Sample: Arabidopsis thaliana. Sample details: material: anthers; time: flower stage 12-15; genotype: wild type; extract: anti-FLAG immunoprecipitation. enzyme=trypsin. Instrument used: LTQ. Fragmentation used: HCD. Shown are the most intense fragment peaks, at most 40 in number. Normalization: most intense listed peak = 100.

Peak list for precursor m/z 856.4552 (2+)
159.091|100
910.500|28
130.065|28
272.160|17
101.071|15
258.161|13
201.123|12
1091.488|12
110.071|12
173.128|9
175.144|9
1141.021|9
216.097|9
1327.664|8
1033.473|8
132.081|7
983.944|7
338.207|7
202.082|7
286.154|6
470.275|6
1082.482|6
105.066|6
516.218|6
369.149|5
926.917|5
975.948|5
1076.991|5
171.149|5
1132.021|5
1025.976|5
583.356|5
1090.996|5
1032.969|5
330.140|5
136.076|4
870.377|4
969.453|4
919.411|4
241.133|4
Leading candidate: TVALGSC[Carbamidomethyl]IPTELPTPR
ID confidence: 90%
Calculated monoisotopic mass: 1710.8975 Da; Precursor error: -0.9 ppm; Matched intensity: 20%; Bond coverage: 6 of 15; Precursor neutral mass: 1710.896 Da; Specificity: one end was not made by the enzyme; Order not fixed by the main ion series: T1-V2, G5-I8, P9-E11, P13-R16
Peaks accounted for:
  173.128 a2
  201.123 b2
  272.160 b3
  470.275 y4
  583.356 y5
  910.500 y8
  1327.664 y12